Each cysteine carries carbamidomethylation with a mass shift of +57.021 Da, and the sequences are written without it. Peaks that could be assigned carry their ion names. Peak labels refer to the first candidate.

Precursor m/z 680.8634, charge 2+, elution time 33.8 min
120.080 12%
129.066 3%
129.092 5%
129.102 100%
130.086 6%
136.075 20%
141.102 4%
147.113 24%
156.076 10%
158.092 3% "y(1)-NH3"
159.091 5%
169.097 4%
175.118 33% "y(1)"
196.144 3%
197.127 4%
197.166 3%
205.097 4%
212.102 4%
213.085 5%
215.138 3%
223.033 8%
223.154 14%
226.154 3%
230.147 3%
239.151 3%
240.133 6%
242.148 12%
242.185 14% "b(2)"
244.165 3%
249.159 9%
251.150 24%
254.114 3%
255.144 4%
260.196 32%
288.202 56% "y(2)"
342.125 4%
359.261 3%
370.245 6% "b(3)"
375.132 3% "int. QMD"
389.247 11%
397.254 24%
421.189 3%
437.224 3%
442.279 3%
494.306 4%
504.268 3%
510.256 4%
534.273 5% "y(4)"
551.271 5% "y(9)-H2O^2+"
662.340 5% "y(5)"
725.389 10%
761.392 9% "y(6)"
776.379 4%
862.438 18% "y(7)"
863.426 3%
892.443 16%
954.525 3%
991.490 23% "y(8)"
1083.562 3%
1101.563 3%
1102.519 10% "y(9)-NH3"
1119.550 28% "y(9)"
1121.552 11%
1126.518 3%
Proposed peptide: LKQETVQMDIR
Probability correct: 99%
Mods: none
Formula: C57H101N17O19S
Calculated mass: 1359.7180 Da
Precursor error: -4.3 ppm
Matched intensity: 32%
Backbone bonds with an ion: 8 of 10
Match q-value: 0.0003
Protein: Intraflagellar transport protein 57 homolog (Ift57, Q8BXG3)
Taxon: Mus musculus
Order taken from the database: L1-K2, M8-D9

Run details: organism=Mus musculus. Proteins were proteolysed with trypsin. The spectra come from Q Exactive HF, and fragmentation was by HCD.